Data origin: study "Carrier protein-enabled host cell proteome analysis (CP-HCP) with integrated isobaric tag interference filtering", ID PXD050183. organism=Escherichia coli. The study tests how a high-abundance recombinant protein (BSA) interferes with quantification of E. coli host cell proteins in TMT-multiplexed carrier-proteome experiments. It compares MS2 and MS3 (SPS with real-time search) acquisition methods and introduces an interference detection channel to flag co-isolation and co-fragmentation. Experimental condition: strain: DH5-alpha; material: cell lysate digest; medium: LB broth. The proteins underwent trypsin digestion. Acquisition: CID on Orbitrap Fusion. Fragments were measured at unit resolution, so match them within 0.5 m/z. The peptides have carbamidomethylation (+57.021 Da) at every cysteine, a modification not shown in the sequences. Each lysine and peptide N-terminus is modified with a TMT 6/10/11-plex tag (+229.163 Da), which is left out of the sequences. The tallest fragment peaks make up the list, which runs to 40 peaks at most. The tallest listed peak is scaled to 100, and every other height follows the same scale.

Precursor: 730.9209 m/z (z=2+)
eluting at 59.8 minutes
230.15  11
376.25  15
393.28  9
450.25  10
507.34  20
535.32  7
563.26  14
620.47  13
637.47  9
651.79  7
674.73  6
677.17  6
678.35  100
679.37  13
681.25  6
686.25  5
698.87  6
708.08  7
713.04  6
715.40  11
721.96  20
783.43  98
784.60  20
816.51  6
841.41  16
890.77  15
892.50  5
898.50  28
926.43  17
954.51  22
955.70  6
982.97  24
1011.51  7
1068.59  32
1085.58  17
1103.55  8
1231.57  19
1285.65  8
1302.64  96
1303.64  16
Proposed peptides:
- YGIDYLMK - very high
Modified residues: only the fixed ones
Formula: C63[13C]8H111N11[15N]2O17S
Calculated mass: 1459.8151 Da
Error: +8.3 ppm
Intensity explained: 61%
Bonds covered: 7 of 7
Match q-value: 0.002
Source protein: Formate acetyltransferase 1 (pflB, P09373)
Residues the ladder does not order: none
Ions assigned:
230.15  11 = n/a
376.25  15 = y_1
393.28  9 = b_1
450.25  10 = b_2
507.34  20 = y_2
535.32  7 = a_3
563.26  14 = b_3
620.47  13 = y_3
637.47  9 = n/a
651.79  7 = n/a
674.73  6 = n/a
677.17  6 = n/a
678.35  100 = b_4
679.37  13 = b_4 iso1
681.25  6 = n/a
686.25  5 = n/a
698.87  6 = n/a
708.08  7 = n/a
713.04  6 = n/a
715.40  11 = n/a
721.96  20 = precursor-H2O++
783.43  98 = y_4
784.60  20 = y_4 iso1
816.51  6 = n/a
841.41  16 = b_5
890.77  15 = n/a
892.50  5 = n/a
898.50  28 = y_5
926.43  17 = n/a
954.51  22 = b_6
955.70  6 = b_6 iso1
982.97  24 = n/a
1011.51  7 = y_6
1068.59  32 = y_7
1085.58  17 = b_7
1103.55  8 = n/a
1231.57  19 = n/a
1285.65  8 = n/a
1302.64  96 = n/a
1303.64  16 = n/a